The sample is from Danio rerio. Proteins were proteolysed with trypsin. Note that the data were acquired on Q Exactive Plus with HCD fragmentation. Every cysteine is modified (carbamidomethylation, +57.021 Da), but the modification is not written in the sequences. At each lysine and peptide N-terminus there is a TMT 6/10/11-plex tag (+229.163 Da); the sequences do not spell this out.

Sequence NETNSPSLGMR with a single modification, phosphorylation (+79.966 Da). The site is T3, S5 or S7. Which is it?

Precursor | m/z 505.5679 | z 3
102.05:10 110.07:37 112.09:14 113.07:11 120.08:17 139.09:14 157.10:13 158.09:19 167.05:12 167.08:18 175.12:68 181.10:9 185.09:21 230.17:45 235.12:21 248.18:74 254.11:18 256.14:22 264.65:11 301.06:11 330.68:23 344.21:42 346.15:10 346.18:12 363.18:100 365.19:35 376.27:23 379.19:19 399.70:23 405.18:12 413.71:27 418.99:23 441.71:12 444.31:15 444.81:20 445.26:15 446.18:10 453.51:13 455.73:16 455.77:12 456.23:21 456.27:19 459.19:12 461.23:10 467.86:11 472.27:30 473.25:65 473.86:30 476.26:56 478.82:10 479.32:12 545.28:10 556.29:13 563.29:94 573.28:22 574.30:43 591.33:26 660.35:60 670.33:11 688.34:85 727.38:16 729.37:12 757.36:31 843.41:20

S5 is the modified position, so the peptide reads NETNS[Phospho]PSLGMR. Localization to S5 is in line with b3 at 574.30 and b4 at 688.34; localization to T3 is not. S5 accounts for y6++ at 330.68, y5 at 563.29 and y6 at 660.35, which S7 cannot do.

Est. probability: 0.99
Fragment annotation: 363.18 is y3 | 563.29 is y5 | 688.34 is b4 | 175.12 is y1 | 473.25 is b2 | 660.35 is y6 | 476.26 is y4 | 230.17 is cleaved tag | 574.30 is b3 | 344.21 is b1 | 365.19 is y7-H3PO4++ | 757.36 is b5-H3PO4 | 330.68 is y6++ | 456.23 is b2-NH3 | 185.09 is int. PS | 843.41 is y8-H3PO4 | 158.09 is y1-NH3 | 167.08 is int. PS-H2O | 445.26 is a2 | 112.09 is immonium R-NH3 | 157.10 is int. PS-CO | 556.29 is b3-H2O | 729.37 is y7-H3PO4 | 670.33 is b4-H2O | 545.28 is y5-H2O | 102.05 is immonium E | 346.15 is y3-NH3